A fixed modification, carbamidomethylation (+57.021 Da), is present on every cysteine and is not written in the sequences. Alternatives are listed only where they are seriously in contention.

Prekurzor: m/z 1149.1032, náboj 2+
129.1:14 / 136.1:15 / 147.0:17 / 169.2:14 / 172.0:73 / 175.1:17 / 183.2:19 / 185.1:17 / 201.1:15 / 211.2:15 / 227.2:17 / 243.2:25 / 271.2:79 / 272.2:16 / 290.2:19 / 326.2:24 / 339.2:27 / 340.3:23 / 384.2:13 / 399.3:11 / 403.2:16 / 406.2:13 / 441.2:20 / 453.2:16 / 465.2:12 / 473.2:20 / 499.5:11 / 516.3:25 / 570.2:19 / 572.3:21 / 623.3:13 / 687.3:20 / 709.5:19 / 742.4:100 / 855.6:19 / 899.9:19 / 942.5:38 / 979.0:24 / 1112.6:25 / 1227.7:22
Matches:
  GNVIDPLDM(ox)VDGISLPELLE(me)K (strong)
Calculated mass: 2296.1872 Da
Mass error: +2.0 ppm
Bonds covered: 14 of 20
Order not fixed by the main ion series: G1-N2, P6-L7, D8-V10, G12-I13, P16-E17
Labelled peaks:
mz,ion
129.1,y1-H2O
147.0,y1
172.0,b2
243.2,a3
271.2,b3
290.2,y2
384.2,b4
403.2,y3
516.3,y4
709.5,b7
742.4,y6
855.6,y7
899.9,y16 2+
942.5,y8
1112.6,y10
1227.7,y11

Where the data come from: Material from Salmonella phage SPN3US was analysed. Sample details: material: cells; medium: M9CA medium with glucose. Digest: trypsin. Acquired on Orbitrap Fusion Lumos. Expect fragment mass errors of up to 0.5 m/z.